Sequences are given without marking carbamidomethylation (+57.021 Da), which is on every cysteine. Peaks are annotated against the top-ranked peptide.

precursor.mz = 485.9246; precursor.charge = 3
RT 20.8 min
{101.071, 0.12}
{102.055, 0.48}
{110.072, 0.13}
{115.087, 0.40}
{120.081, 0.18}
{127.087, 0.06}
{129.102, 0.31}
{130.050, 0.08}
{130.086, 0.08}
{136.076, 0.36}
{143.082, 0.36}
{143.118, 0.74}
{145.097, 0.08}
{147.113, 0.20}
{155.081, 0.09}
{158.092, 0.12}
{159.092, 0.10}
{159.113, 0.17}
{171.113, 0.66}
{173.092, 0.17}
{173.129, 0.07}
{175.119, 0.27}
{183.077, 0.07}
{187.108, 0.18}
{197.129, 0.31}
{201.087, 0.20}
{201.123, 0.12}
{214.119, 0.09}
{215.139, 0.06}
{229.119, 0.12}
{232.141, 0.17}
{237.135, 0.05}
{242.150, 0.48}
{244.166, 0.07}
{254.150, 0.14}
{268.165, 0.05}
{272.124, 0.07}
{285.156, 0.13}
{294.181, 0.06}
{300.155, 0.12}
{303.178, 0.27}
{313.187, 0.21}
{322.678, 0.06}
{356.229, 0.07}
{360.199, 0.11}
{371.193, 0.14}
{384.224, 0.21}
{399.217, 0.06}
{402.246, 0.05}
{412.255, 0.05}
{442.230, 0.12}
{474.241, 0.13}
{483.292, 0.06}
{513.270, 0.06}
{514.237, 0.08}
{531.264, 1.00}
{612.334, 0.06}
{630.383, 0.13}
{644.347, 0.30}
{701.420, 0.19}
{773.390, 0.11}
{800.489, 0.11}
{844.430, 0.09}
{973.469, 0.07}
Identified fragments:
mz,ion
175.119,y1 +R
232.141,y2 +G
360.199,y3 +Q
474.241,y4 +N
531.264,y5 +G
644.347,y6 +L
322.678,y6²⁺
773.390,y7 +E
844.430,y8 +A
973.469,y9 +E
143.082,b2 +AA
242.150,b3 +V
313.187,b4 +A
384.224,b5 +A
483.292,b6 +V
612.334,b7 +E
158.092,y1-NH3
514.237,y5-NH3
115.087,a2
356.229,a5
285.156,int. LGN
300.155,int. AVE
371.193,int. AAVE
101.071,immonium Q
102.055,immonium E
Call: AAVAAVEAELGNQGR (prob. 0.99)
Chemical formula: C60H102N20O22
Theoretical neutral mass: 1454.7478 Da
Cleavages seen: 13 of 14
Taxon: Vibrio anguillarum
Neutral mass: 1454.752 Da
Stretches of unproven order: none

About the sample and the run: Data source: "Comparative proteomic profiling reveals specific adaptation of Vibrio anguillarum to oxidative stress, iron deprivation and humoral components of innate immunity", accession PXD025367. The sample was taken from Vibrio anguillarum. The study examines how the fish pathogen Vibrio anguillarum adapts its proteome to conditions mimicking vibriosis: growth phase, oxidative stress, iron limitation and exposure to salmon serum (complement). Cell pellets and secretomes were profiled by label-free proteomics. Digestion protease: trypsin. Precursors were fragmented using HCD; instrument: Q Exactive.